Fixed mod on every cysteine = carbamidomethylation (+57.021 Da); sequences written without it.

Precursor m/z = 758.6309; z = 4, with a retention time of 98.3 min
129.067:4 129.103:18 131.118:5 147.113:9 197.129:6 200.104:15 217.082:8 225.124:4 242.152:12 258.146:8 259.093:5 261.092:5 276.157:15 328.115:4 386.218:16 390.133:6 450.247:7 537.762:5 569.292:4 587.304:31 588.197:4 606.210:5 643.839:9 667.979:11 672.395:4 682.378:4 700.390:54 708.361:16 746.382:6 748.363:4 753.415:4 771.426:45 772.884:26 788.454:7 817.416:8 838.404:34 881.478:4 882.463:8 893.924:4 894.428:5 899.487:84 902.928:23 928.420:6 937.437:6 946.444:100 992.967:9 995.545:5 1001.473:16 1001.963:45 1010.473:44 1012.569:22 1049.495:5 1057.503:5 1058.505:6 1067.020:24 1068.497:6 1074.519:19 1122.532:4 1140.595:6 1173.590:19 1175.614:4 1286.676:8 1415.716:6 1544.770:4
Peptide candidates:
* KLETDIAQIQSEMEEIVQEARNAEEK (99%)
PTMs: none | Elemental formula: C126H211N35O49S | Monoisotopic mass: 3030.4816 Da | Error: +4.3 ppm | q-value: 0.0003 | Protein's organism: Pogona vitticeps | Neutral mass: 3030.494 Da | Residues whose order the peaks leave open: K1-D5, Q10-S11, Q18-E19, R21-E24
Peak identities:
129.067 4 ?
129.103 18 y1-H2O
131.118 5 ?
147.113 9 y1
197.129 6 ?
200.104 15 int. AQ
217.082 8 int. TD
225.124 4 ?
242.152 12 int. QI
258.146 8 y2-H2O
259.093 5 int. EE
261.092 5 int. EM
276.157 15 y2
328.115 4 ?
386.218 16 b7++
390.133 6 int. EME
450.247 7 b8++
537.762 5 y9++
569.292 4 b5-H2O
587.304 31 b5
588.197 4 ?
606.210 5 ?
643.839 9 y11++
667.979 11 ?
672.395 4 a6
682.378 4 b6-H2O
700.390 54 b6
708.361 16 y12++
746.382 6 y6
748.363 4 ?
753.415 4 b7-H2O
771.426 45 b7
772.884 26 y13++
788.454 7 ?
817.416 8 y7
838.404 34 y14++
881.478 4 b8-H2O
882.463 8 b8-NH3
893.924 4 y15-H2O++
894.428 5 y15-H2O++ isotope
899.487 84 b8
902.928 23 y15++
928.420 6 ?
937.437 6 y16-H2O++
946.444 100 ?
992.967 9 ?
995.545 5 b9-NH3
1001.473 16 y17-H2O++
1001.963 45 y17-NH3++
1010.473 44 y17++
1012.569 22 b9
1049.495 5 ?
1057.503 5 y9-NH3
1058.505 6 y18-NH3++
1067.020 24 y18++
1068.497 6 ?
1074.519 19 y9
1122.532 4 y19-NH3++
1140.595 6 ?
1173.590 19 y10
1175.614 4 ?
1286.676 8 y11
1415.716 6 y12
1544.770 4 y13

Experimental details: The study covers Anolis carolinensis and Pogona vitticeps. Sample details: material: back skin. Digested with trypsin. MS instrument: Orbitrap Exploris 480 | fragmentation: HCD.